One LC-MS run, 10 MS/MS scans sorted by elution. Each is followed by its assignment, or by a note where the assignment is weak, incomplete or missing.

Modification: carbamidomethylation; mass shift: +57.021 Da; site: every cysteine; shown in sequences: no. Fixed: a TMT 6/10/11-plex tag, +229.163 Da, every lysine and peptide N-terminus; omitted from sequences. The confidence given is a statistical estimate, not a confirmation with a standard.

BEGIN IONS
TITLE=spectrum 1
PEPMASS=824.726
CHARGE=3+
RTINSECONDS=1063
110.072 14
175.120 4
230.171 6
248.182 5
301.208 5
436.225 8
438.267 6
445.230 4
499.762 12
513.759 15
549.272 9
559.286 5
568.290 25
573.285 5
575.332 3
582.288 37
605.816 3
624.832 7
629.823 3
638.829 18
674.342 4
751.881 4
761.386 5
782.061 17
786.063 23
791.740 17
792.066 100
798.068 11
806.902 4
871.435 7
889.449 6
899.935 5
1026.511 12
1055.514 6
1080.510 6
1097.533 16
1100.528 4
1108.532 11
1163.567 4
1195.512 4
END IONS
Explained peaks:
175.120  y1
1195.512  y10
301.208  b1
438.267  b2
575.332  b3
761.386  b5
889.449  b7
445.230  b7^2
1026.511  b8
513.759  b8^2
1163.567  b9
582.288  b9^2
638.829  b10^2
751.881  b12^2
1097.533  y10-H3PO4
549.272  y10-H3PO4^2
605.816  y11-H3PO4^2
674.342  y12-H3PO4^2
806.902  y15-H3PO4^2
899.935  y17-H3PO4^2
871.435  b7-H2O
436.225  b7-H2O^2
573.285  b9-H2O^2
629.823  b10-H2O^2
791.740  prec-H3PO4^3
110.072  immonium H
230.171  cleaved tag
Sequences that fit:
1. AHHGEAGHHLPEPS[+79.9663]SRETGR selected as M+1	0.45
2. AHHGEAGHHLPEPSS[+79.9663]RETGR selected as M+1	0.35
3. AHHGEAGHHLPEPSSRET[+79.9663]GR selected as M+1	0.15
Source protein: Stanniocalcin-2 (STC2, O76061) | Protein positions: 237-256

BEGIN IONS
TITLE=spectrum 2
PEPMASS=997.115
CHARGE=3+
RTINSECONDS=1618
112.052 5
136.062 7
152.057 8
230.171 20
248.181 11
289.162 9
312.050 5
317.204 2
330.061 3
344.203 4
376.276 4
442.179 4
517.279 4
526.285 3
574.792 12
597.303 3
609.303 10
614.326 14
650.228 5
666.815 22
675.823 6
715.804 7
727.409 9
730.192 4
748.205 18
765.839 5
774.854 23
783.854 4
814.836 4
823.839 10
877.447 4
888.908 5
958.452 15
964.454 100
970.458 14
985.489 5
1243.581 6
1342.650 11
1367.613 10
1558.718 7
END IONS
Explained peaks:
289.162  y2
614.326  y5
727.409  y6
985.489  y8
1243.581  y10
1342.650  y11
1558.718  y13
317.204  b1
877.447  b6
574.792  b8^2
715.804  b10^2
823.839  b12^2
597.303  y5-NH3
609.303  b9-H3PO4^2
666.815  b10-H3PO4^2
774.854  b12-H3PO4^2
814.836  b12-H2O^2
888.908  b14-H3PO4^2
230.171  cleaved tag
Sequences that fit:
1. SQTTTERDS[+79.9663]DTDVEEEELPVENR selected as M+1	0.98
Intensity explained: 43% | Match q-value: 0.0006 | Source protein: Mediator of DNA damage checkpoint protein 1 (MDC1, Q14676) | Protein positions: 445-467

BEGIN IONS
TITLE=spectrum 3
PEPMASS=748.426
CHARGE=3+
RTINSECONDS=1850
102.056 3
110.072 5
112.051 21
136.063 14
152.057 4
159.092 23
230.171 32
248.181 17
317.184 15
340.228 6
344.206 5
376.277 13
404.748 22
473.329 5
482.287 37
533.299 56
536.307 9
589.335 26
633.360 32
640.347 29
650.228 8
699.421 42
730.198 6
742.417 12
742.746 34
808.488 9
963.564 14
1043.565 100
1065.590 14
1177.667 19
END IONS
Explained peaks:
340.228  y3^2
808.488  y4
404.748  y4^2
1065.590  y7
533.299  y7^2
640.347  y9^2
963.564  b4
482.287  b4^2
1177.667  b6
589.335  b6^2
742.417  prec-NH3^3
102.056  immonium E
230.171  cleaved tag
742.746  prec-NH3^3+i
Sequences that fit:
1. NKFDVDAADEKFR selected as M+1	0.75

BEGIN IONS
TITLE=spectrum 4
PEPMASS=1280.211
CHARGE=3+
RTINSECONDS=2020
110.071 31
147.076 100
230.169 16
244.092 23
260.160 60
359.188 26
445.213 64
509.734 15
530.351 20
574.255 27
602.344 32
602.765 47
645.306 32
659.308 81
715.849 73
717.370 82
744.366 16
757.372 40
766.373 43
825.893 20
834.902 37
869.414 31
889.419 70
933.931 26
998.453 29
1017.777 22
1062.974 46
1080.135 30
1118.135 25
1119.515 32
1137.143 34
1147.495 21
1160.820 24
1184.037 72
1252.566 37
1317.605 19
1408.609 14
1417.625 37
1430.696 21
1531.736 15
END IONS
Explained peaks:
147.076  y1
260.160  y2
602.344  b3
717.370  b4
359.188  b4^2
889.419  b6
445.213  b6^2
509.734  b7^2
1147.495  b8
574.255  b8^2
602.765  b9^2
1317.605  b10
659.308  b10^2
1430.696  b11
715.849  b11^2
1531.736  b12
766.373  b12^2
834.902  b13^2
757.372  b5-NH3
825.893  b13-H2O^2
869.414  b14-H3PO4^2
933.931  b15-H3PO4^2
998.453  b16-H3PO4^2
1062.974  b17-H3PO4^2
1119.515  b18-H3PO4^2
1184.037  b19-H3PO4^2
1252.566  b20-H3PO4^2
1417.625  b23-H3PO4^2
244.092  QD internal
110.071  immonium H
230.169  cleaved tag
Sequences that fit:
1. TRDDGDEEGLLTHS[+79.9663]EEELEHSQDTDADDGALQ selected as M+2	0.99
Intensity explained: 85% | Source protein: RNA-binding protein Raly (RALY, Q9UKM9) | Protein positions: 275-306

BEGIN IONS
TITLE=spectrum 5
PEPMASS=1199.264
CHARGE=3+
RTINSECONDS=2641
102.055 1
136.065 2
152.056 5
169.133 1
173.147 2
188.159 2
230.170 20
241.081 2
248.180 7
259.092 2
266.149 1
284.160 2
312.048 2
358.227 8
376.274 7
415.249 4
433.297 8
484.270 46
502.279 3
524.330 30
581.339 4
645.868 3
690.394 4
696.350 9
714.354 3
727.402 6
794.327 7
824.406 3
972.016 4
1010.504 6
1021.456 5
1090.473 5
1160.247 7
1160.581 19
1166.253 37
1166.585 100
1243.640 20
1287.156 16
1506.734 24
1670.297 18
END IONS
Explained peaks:
376.274  y1
433.297  y2
690.394  y4
524.330  y5^2
645.868  y7^2
727.402  y8^2
972.016  y13^2
1243.640  y18^2
1287.156  y19^2
358.227  b1
415.249  b2
794.327  b5
1021.456  b7
484.270  b3-H3PO4
696.350  b5-H3PO4
824.406  b6-H3PO4
1010.504  b8-H3PO4
1090.473  b8-H2O
266.149  VSP-H2O internal
284.160  VSP internal
102.055  immonium E
230.170  cleaved tag
Sequences that fit:
1. QGS[+79.9663]PDQVSPVSEMTSTSLYQDKQEGK selected as M+2	0.99
Intensity explained: 48% | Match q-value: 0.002 | Source protein: Microtubule-associated protein 1B (MAP1B, P46821) | Protein positions: 1436-1461

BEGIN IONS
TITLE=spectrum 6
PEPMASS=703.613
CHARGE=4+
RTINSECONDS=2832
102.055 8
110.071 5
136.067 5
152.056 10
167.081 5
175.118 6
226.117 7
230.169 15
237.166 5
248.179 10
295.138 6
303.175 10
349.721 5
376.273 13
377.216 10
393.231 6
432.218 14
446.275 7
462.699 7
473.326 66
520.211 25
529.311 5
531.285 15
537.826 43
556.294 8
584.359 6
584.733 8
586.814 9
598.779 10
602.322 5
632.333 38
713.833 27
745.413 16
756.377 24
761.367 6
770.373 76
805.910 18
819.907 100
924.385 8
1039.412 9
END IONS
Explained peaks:
376.273  y1
473.326  y2
237.166  y2^2
349.721  y4^2
586.814  y8^2
713.833  b10^2
770.373  b11^2
819.907  b12^2
584.359  y3-NH3
537.826  y8-H3PO4^2
761.367  b11-H2O^2
226.117  PQ internal
102.055  immonium E
230.169  cleaved tag
Sequences that fit:
1. MESMNRPYTSLVPPLS[+79.9663]PQPK selected as M+1	0.90
Intensity explained: 57% | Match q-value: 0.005 | Source protein: Ras-associated and pleckstrin homology domains-containing protein 1 (RAPH1, Q70E73) | Protein positions: 595-614

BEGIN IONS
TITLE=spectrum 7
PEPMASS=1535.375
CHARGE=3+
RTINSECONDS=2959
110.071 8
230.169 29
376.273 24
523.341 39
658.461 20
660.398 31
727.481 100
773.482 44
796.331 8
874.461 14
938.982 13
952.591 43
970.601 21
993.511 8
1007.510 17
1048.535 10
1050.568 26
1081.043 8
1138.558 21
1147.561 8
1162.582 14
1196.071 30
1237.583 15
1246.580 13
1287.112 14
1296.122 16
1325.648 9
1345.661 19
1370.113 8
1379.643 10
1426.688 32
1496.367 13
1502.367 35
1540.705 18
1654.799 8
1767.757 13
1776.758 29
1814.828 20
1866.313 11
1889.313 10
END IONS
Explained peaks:
376.273  y1
523.341  y2
660.398  y3
773.482  y4
1048.535  y6
1162.582  y7
1325.648  y8
1426.688  y9
1654.799  y11
1814.828  y12
658.461  b2
1050.568  b5
1370.113  y20-H2O^2
727.481  b3-H3PO4
952.591  b5-H3PO4
874.461  b12-H3PO4^2
938.982  b13-H3PO4^2
1007.510  b14-H3PO4^2
1081.043  b15-H3PO4^2
1138.558  b16-H3PO4^2
1196.071  b17-H3PO4^2
1296.122  b19-H3PO4^2
1345.661  b20-H3PO4^2
110.071  immonium H
230.169  cleaved tag
Sequences that fit:
1. AKS[+79.9663]PQPPVEEEDEHFDDTVVCLDTYNCDLHFK selected as M+2	0.99
Intensity explained: 73% | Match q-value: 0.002 | Source protein: Heterogeneous nuclear ribonucleoprotein U (HNRNPU, Q00839) | Protein positions: 269-300

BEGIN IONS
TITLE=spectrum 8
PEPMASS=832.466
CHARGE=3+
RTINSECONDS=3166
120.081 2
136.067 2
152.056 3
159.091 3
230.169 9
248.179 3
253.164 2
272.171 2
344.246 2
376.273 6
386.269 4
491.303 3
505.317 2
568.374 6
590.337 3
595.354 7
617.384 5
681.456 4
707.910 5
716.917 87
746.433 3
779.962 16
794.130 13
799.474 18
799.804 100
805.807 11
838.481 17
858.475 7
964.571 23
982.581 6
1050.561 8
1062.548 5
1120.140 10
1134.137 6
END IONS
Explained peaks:
376.273  y1
505.317  y2
253.164  y2^2
838.481  y5
1050.561  y7
716.917  y10^2
858.475  y13^2
386.269  b1
1062.548  b7
707.910  y10-H2O^2
568.374  b3-H3PO4
681.456  b4-H3PO4
964.571  b7-H3PO4
617.384  b9-H3PO4^2
779.962  b12-H3PO4^2
799.474  prec-H3PO4^3
230.169  cleaved tag
799.804  prec-H3PO4^3+i
Sequences that fit:
1. RLS[+79.9663]LPADIRIPDGYLEK selected as M+1	0.99
Intensity explained: 80% | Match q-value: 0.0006 | Source protein: Cyclin-dependent kinase 17 (CDK17, Q00537) | Protein positions: 144-160

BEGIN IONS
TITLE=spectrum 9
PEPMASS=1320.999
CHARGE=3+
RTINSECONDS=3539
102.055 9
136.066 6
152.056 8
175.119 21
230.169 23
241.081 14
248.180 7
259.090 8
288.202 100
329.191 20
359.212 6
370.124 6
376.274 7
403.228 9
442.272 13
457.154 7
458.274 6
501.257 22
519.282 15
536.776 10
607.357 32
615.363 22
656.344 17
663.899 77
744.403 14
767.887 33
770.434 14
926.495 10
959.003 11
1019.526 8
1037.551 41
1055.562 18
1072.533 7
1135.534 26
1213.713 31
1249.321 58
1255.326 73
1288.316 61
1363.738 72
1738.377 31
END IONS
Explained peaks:
175.119  y1
288.202  y2
403.228  y3
1213.713  y8
607.357  y8^2
663.899  y9^2
959.003  y15^2
1363.738  y24^2
359.212  b1
770.434  b5-H3PO4
1135.534  b8-H3PO4
102.055  immonium E
230.169  cleaved tag
Sequences that fit:
1. EVS[+79.9663]SRPST[+79.9663]PGLSVVSGISATSEDIPNKIEDLR selected as M+2	0.15
2. EVSS[+79.9663]RPST[+79.9663]PGLSVVSGISATSEDIPNKIEDLR selected as M+2	0.15
3. EVS[+79.9663]SRPSTPGLSVVS[+79.9663]GISATSEDIPNKIEDLR selected as M+2	0.10
4. EVSS[+79.9663]RPSTPGLSVVS[+79.9663]GISATSEDIPNKIEDLR selected as M+2	0.05

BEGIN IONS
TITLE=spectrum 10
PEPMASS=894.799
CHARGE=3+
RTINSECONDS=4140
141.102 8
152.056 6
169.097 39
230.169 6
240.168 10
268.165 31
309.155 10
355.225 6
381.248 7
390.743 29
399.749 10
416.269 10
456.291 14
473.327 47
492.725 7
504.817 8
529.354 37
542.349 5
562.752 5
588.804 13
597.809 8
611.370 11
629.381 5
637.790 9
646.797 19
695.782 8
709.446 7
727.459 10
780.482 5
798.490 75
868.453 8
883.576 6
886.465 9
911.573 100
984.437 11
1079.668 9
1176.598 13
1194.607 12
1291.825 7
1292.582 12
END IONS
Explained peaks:
473.327  y2
984.437  y6
492.725  y6^2
695.782  y10^2
416.269  b2
529.354  b3
727.459  b5
798.490  b6
911.573  b7
1079.668  b9
1291.825  b11
542.349  y3-H3PO4
629.381  y4-H3PO4
886.465  y6-H3PO4
562.752  y8-H3PO4^2
1292.582  y10-H3PO4
646.797  y10-H3PO4^2
709.446  b5-H2O
780.482  b6-H2O
883.576  a7
141.102  PA-CO internal
169.097  PA internal
268.165  PAV internal
381.248  IPAV internal
230.169  cleaved tag
Sequences that fit:
1. SVLPTAIPAVLPAAS[+79.9663]PCSS[+79.9663]PK selected as M+1	0.95
Intensity explained: 74% | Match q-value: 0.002 | Source protein: Serine/threonine-protein kinase D3 (PRKD3, O94806) | Protein positions: 13-33

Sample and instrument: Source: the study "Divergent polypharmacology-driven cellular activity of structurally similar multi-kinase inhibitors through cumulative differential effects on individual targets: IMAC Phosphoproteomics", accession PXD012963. Species sampled: Homo sapiens. The sample: strain: NCI-H1155; material: cells; health: lung cancer cell line; dose: 1 µM; time: 3 h; extract: IMAC phosphopeptide enrichment; tmt channels: DMSO vehicle, foretinib, cabozantinib (duplicates each). The protease here was trypsin. Instrument for these spectra: Q Exactive.